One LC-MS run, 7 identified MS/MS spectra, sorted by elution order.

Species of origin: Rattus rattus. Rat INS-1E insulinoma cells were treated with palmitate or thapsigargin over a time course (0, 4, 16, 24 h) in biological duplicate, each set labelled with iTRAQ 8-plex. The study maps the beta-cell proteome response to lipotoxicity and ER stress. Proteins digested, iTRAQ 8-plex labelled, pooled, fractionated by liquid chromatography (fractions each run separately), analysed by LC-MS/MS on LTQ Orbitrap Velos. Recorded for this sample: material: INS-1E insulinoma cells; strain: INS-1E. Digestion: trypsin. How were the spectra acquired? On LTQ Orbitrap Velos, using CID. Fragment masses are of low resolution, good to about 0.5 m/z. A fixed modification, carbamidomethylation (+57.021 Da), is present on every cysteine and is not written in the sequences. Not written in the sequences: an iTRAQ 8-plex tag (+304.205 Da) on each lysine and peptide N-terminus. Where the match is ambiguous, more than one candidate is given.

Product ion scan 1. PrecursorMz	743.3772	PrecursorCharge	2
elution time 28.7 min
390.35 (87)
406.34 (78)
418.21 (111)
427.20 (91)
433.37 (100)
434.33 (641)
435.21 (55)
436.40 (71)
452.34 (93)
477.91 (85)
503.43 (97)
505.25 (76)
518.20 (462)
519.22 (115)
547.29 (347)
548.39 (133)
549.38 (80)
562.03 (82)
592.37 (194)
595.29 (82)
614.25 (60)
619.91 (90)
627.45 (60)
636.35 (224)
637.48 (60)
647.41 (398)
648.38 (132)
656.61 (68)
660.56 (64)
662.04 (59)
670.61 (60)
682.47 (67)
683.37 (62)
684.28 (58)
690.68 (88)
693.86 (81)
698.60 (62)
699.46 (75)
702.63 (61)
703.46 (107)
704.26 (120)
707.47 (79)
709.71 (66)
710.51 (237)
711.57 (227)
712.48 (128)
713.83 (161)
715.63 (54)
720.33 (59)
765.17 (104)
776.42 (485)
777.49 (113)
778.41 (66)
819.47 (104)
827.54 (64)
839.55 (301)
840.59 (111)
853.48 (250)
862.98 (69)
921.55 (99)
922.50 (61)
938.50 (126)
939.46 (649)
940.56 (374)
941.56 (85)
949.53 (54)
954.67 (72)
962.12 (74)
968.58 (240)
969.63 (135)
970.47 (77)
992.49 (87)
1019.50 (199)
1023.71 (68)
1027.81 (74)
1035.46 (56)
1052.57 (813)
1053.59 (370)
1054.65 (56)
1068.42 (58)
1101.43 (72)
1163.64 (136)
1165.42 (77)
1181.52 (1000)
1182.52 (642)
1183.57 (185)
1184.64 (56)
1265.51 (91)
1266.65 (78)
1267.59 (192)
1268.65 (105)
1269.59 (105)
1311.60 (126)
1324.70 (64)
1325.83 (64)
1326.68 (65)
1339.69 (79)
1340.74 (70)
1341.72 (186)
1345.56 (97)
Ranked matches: {"ELYEESQQR": "secure"}
Peak annotations: y8 (1052.57); y7 (939.46); b1 (434.33); y6 (776.42); y4 (518.20); y5 (647.41); y7 13C (940.56); y8 13C (1053.59); b2 (547.29); b4 (839.55); b5 (968.58); b3 (710.51); b5 13C (969.63); b2 13C (548.39); y5 13C (648.38); b8 (1311.60); y4 13C (519.22); y6 13C (777.49); b4 13C (840.59); a1 (406.34); a3 (682.47); y8-NH3 (1035.46); b1 13C (435.21)

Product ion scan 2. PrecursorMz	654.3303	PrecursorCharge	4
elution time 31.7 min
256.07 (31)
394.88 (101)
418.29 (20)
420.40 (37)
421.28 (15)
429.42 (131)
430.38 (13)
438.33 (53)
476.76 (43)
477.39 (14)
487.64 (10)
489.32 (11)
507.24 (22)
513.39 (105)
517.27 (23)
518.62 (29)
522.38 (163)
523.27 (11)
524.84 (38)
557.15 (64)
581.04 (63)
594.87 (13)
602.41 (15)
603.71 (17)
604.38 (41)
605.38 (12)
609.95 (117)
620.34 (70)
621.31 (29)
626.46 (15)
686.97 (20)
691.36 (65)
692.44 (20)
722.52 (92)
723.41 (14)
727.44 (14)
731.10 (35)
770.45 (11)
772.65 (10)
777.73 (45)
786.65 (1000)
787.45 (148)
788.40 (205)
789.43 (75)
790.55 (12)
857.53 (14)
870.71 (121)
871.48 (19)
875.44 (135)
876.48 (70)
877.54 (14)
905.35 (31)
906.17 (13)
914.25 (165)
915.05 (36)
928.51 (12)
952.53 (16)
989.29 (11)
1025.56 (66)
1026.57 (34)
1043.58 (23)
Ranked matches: {"DSLPSGPREEAQPASPSSVQDR": "secure"}
Peak annotations: b12++ (786.65); y7 (788.40); b15++ (914.25); y10++ (522.38); y8 (875.44); b14++ (870.71); y7++ (394.88); b11++ (722.52); y7 13C (789.43); b3 (620.34); y8 13C (876.48); y10-H2O (1025.56); y6 (691.36); y8++ (438.33); y5 (604.38); b1 (420.40); b3 13C (621.31); y10 (1043.58); y4 (517.27); b2 (507.24); y3 (418.29); y6 13C (692.44); b1 13C (421.28); y5 13C (605.38)

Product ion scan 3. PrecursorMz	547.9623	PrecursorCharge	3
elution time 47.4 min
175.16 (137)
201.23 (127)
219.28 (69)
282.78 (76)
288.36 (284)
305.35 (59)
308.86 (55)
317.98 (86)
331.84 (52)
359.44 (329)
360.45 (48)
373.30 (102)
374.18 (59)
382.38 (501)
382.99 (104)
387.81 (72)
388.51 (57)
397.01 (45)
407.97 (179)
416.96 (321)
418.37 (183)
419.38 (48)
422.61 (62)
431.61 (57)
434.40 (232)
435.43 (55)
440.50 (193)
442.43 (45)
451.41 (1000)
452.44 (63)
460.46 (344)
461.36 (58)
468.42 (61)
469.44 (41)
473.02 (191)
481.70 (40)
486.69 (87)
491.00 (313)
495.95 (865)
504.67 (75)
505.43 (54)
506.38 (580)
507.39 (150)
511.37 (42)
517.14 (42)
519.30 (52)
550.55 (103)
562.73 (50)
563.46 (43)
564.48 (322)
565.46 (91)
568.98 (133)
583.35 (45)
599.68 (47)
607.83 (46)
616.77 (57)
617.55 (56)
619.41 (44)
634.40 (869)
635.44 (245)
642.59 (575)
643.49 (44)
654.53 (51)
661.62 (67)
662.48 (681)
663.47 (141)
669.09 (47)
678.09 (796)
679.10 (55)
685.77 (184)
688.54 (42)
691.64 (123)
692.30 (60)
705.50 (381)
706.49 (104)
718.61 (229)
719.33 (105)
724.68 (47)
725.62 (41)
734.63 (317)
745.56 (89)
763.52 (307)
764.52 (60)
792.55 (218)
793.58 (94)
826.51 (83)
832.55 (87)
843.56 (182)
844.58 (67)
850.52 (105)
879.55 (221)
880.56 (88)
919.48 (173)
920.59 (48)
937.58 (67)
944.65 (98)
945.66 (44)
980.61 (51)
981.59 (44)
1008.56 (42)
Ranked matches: {"EDITSSAQFALR": "secure"}
Peak annotations: y5 (634.40); b7-H2O++ (495.95); b10++ (678.09); b3 (662.48); y4 (506.38); b9++ (642.59); y6 (705.50); b6-H2O++ (460.46); y3 (359.44); b11++ (734.63); y9++ (491.00); b4 (763.52); y2 (288.36); y5 13C (635.44); b1 (434.40); y8 (879.55); y7 (792.55); y8++ (440.50); y4 13C (507.39); b3 13C (663.47); y1 (175.16); b8++ (568.98); b5 (850.52); y6 13C (706.49); y7 13C (793.58); b4-H2O (745.56); y8 13C (880.56); b5-H2O (832.55); y5++ (317.98); b6 (937.58); b4 13C (764.52); b1 13C (435.43); y9 (980.61); y3 13C (360.45); y7++ (397.01); b7 (1008.56)

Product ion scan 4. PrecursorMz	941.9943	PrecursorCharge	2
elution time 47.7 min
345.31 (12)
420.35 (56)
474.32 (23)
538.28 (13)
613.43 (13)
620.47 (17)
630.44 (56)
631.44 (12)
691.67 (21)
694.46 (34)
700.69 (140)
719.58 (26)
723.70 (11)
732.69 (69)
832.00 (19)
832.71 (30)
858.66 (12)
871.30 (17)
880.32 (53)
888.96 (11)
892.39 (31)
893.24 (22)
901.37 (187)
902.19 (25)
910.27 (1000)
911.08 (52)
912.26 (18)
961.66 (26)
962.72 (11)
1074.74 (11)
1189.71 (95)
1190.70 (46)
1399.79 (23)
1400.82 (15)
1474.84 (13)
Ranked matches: {"DSIVLELDREM(+15.99)SR": "probable"}
Peak annotations: b8 (1189.71); y12++ (732.69); b1 (420.35); b8 13C (1190.70); y5 (694.46); b5 (832.71); b4 (719.58); b6 (961.66); a4 (691.67); b3 (620.47); y4 (538.28); b7 (1074.74); b6 13C (962.72)

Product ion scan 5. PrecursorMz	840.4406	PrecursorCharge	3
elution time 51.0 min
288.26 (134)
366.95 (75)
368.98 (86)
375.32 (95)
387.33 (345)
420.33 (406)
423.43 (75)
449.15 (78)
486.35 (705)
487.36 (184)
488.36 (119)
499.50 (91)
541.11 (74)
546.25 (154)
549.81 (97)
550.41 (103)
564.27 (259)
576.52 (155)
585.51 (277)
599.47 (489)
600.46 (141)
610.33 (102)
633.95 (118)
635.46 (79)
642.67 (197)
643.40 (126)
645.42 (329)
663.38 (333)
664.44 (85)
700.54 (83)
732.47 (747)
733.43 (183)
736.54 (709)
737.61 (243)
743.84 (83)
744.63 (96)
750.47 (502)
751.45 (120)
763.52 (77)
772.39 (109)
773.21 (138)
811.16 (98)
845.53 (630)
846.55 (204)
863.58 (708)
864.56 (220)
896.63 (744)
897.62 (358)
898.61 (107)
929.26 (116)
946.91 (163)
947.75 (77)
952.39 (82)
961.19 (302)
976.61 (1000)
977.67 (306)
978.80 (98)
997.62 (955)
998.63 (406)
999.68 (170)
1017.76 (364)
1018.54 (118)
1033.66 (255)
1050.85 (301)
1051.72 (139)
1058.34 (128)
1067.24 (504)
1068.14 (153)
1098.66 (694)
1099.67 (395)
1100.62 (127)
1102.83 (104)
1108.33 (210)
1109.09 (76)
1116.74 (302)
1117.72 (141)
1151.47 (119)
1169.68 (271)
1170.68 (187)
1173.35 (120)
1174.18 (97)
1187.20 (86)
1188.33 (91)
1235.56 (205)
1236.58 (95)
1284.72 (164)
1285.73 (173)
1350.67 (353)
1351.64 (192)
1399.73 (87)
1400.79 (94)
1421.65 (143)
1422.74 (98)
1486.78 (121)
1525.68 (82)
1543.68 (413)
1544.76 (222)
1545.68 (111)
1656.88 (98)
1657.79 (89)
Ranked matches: {"DGSVSILGSDDATTCHIVVLR": "secure"}
Peak annotations: b7 (976.61); y8 (997.62); b5-H2O (732.47); y7 (896.63); y6 (736.54); b6 (863.58); y4 (486.35); y9 (1098.66); b6-H2O (845.53); b18++ (1067.24); b5 (750.47); y5 (599.47); y14 (1543.68); b1 (420.33); y8 13C (998.63); y9 13C (1099.67); b17++ (1017.76); y7 13C (897.62); b11 (1350.67); y3 (387.33); b4 (663.38); b4-H2O (645.42); b7 13C (977.67); b19++ (1116.74); b16++ (961.19); y20++ (1050.85); y10++ (585.51); y10 (1169.68); b3 (564.27); b8 (1033.66); y6 13C (737.61); y14 13C (1544.76); b6 13C (864.56); b10 (1235.56); b6-H2O 13C (846.55); b11 13C (1351.64); y10 13C (1170.68); y4 13C (487.36); b5-H2O 13C (733.43); y11 (1284.72); y10-H2O++ (576.52); b12 (1421.65); y5 13C (600.46); y2 (288.26); y13 (1486.78); b5 13C (751.45); b20++ (1173.35); y17++ (929.26); y14++ (772.39); b12 13C (1422.74); y15 (1656.88); y9++ (549.81); b10 13C (1236.58); y12 13C (1400.79); y8++ (499.50); y15 13C (1657.79); y12 (1399.73); y6++ (368.98); b4 13C (664.44); y13++ (743.84); y12++ (700.54); a4 (635.46); y14-H2O++ (763.52)

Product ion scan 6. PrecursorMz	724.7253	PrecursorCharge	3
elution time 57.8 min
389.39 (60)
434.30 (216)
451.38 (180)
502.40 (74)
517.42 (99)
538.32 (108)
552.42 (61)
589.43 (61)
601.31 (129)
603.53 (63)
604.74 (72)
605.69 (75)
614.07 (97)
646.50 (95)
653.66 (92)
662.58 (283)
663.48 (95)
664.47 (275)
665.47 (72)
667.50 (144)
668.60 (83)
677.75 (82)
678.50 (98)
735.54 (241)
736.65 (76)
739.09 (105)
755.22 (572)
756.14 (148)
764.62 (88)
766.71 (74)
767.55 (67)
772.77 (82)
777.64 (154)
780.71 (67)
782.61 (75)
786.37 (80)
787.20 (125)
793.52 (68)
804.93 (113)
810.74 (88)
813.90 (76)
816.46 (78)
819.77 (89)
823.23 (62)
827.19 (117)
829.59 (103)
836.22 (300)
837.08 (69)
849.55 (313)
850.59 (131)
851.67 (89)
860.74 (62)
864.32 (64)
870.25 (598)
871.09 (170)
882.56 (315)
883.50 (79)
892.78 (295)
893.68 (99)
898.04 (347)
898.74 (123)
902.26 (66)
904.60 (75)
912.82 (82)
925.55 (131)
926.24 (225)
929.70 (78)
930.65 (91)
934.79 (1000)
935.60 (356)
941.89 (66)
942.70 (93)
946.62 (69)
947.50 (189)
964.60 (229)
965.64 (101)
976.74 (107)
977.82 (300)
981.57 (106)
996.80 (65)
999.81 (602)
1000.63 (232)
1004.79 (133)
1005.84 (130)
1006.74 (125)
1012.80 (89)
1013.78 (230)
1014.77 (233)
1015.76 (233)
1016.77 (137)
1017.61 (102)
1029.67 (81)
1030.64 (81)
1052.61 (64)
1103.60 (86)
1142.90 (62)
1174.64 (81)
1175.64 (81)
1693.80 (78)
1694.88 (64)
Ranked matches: {"ETEAFVARDFTVLVDR": "secure"}
Peak annotations: b15++ (999.81); y15++ (870.25); y13++ (755.22); b5 (882.56); y7 (849.55); b12++ (836.22); b13++ (892.78); b9++ (662.58); b3 (664.47); b4 (735.54); y8 (964.60); b1 (434.30); b11-H2O++ (777.64); y7 13C (850.59); y5 (601.31); b12-H2O++ (827.19); b6 (981.57); y8 13C (965.64); b2-H2O (517.42); b9-H2O++ (653.66); y14++ (819.77); b11++ (786.37); b5 13C (883.50); b4 13C (736.65); y4 (502.40); b3 13C (665.47); y8-H2O (946.62); b7 (1052.61); y3 (389.39)

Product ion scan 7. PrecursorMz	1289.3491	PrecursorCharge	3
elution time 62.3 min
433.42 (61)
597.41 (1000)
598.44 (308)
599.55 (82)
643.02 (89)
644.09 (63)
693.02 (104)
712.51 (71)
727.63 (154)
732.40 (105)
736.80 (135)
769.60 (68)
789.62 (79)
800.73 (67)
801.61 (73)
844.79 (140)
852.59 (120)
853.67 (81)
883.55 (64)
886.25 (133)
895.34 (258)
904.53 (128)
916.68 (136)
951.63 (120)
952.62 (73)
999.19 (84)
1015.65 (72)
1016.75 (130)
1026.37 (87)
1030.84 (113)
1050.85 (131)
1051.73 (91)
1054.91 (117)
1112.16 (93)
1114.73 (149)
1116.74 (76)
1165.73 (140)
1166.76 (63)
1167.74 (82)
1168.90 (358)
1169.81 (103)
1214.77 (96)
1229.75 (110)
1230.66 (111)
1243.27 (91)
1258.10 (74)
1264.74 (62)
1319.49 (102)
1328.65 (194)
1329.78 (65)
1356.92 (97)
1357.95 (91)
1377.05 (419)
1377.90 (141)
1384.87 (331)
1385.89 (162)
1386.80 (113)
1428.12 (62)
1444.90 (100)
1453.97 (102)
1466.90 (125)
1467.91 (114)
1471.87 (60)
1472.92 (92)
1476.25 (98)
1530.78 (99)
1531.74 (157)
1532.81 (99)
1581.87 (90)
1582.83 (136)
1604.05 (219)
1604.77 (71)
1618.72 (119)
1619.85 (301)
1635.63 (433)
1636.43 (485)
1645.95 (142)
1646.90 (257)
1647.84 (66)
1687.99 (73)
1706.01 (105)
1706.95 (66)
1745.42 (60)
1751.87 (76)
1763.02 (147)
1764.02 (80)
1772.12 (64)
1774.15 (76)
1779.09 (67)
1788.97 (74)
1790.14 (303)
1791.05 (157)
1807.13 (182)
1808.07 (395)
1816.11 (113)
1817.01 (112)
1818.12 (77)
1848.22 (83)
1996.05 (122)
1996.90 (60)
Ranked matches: {"QLSRPLSQAVSFSTPFGLDSDVDVVM(+15.99)GDPVLLR": "secure"}
Peak annotations: y5 (597.41); b28++ (1635.63); b23++ (1377.05); b19++ (1168.90); b10 (1384.87); y5 13C (598.44); b31++ (1790.14); y12 (1328.65); b14 (1807.13); b10 13C (1385.89); y10 (1114.73); y15 (1645.95); y8 (916.68); b11++ (736.80); b25-H2O++ (1466.90); b17++ (1054.91); y17 (1816.11); y19++ (1030.84); y17 13C (1817.01); y11 (1229.75); b13 (1706.01); b10++ (693.02); b11-H2O (1453.97); b22++ (1319.49); y14 (1530.78); b25++ (1476.25); a10 (1356.92); b8 (1214.77); b16++ (1026.37); b4 (789.62); b14-H2O (1788.97); b13-H2O (1687.99); y9 (1015.65); y6 (712.51); y7 (769.60); a14 (1779.09); b13 13C (1706.95); y12 13C (1329.78); b1 (433.42); b11 (1471.87)